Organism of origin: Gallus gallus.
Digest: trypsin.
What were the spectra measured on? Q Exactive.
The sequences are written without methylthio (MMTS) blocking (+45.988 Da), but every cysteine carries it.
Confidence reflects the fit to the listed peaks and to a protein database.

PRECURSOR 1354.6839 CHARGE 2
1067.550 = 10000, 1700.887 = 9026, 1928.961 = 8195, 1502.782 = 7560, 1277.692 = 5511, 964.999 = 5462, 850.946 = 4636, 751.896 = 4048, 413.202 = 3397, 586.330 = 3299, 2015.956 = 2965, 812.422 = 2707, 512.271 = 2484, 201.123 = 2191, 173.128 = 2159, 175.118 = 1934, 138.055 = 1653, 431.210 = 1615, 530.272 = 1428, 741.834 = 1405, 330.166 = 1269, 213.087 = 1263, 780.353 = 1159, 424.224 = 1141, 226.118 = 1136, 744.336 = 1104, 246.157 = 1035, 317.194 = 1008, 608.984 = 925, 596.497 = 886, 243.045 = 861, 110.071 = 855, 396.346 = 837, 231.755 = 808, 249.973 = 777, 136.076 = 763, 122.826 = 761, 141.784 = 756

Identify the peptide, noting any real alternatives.
SLETVYSPMPTPQPLPASPEPTAAAR, 99%

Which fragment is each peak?
y1 (175.118), y2 (246.157), y3 (317.194), y6 (586.330), y8 (812.422), y11 (1067.550), y13 (1277.692), y15 (1502.782), y15^2+ (751.896), y17 (1700.887), y17^2+ (850.946), y19 (1928.961), y19^2+ (964.999), b2 (201.123), b3 (330.166), b4 (431.210), b5 (530.272), b4-H2O (413.202), b5-H2O (512.271), a2 (173.128), int(PQ) (226.118), imm. Y (136.076)

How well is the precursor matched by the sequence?
Theory gives m/z 1354.6836; the error is then +0.2 ppm.